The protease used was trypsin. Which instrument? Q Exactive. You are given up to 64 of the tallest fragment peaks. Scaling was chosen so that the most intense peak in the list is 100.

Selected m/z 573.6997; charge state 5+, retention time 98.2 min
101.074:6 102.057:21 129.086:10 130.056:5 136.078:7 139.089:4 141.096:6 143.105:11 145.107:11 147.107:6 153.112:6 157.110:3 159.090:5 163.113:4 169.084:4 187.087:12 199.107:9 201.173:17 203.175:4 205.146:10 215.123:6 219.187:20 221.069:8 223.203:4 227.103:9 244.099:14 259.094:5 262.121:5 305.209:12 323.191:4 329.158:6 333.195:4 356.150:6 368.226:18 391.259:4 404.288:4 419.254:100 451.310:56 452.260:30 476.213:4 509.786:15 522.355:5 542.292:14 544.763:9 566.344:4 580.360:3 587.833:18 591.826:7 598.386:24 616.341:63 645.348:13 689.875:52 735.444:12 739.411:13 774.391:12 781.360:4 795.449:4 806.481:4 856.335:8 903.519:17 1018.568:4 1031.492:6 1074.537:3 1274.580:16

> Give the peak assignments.
y2+ +FK(+304.21) = 598.386; y3+ +H = 735.444; y3++ = 368.226; y4+ +A = 806.481; y6+ +DP = 1018.568; y6++ = 509.786; y8++ +GV = 587.833; y9++ +G = 616.341; y10++ +F = 689.875; y11++ +V = 739.411; b1+ +(+304.21)-N = 419.254; b3+ +PE = 645.348; b4+ +E = 774.391; b6+ +EQ = 1031.492; b9+ +GGE = 1274.580; a1+ = 391.259; int PE-CO = 199.107; int PE = 227.103; int EE = 259.094

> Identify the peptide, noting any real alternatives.
(+304.21)-NPEEEQGGEIVFGGVDPAHFK(+304.21) (0.99)

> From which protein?
Putative phytepsin (Lalb_Chr18g0056551, A0A6A4P4W8, Lupinus albus), residues 235 to 255.

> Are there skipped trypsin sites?
No site was missed.